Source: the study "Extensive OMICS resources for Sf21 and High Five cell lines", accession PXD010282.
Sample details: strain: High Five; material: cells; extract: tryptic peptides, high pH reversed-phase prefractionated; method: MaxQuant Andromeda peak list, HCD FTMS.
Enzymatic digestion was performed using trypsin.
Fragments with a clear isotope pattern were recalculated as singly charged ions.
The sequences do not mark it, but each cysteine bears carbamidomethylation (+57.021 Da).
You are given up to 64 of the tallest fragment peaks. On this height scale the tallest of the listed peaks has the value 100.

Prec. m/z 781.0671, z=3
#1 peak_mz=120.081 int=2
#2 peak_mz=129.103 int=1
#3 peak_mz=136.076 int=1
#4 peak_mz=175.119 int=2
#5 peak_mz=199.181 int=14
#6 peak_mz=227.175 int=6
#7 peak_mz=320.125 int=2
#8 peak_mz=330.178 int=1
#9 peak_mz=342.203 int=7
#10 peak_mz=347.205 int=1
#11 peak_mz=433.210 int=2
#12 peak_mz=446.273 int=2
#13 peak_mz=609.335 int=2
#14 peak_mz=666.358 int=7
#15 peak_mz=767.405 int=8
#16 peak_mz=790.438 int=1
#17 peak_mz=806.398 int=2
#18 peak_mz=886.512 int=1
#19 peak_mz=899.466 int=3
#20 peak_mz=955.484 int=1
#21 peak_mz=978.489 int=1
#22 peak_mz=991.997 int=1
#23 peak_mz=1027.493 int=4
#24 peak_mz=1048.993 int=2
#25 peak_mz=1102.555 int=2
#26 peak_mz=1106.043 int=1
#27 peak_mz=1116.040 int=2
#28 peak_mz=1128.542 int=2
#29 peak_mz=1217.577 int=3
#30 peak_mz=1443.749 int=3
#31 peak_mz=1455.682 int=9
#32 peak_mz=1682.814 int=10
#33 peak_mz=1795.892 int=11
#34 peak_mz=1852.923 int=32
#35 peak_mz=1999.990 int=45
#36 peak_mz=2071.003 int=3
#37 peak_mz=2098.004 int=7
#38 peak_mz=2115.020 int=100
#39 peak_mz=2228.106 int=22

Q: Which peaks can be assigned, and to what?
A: 175.119 [y1 +R], 347.205 [y3 +AT], 446.273 [y4 +V], 609.335 [y5 +Y], 666.358 [y6 +G], 767.405 [y7 +T], 1027.493 [y9 +EM], 1128.542 [y10 +T], 1455.682 [y13 +PTE], 806.398 [y14++ +R], 1682.814 [y15 +A], 1795.892 [y16 +L], 1852.923 [y17 +G], 1999.990 [y18 +F], 2115.020 [y19 +D], 2228.106 [y20 +L], 227.175 [b2 +IL], 342.203 [b3 +D], 886.512 [b8], 1443.749 [b13], 330.178 [y3-NH3], 2098.004 [y19-NH3], 1106.043 [y20-NH3++], 199.181 [a2], 320.125 [int(DFG)], 433.210 [int(LDFG)], 120.081 [imm F], 136.076 [imm Y]

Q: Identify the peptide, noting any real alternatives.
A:
1. ILDFGLARPTETEMTGYVATR 0.99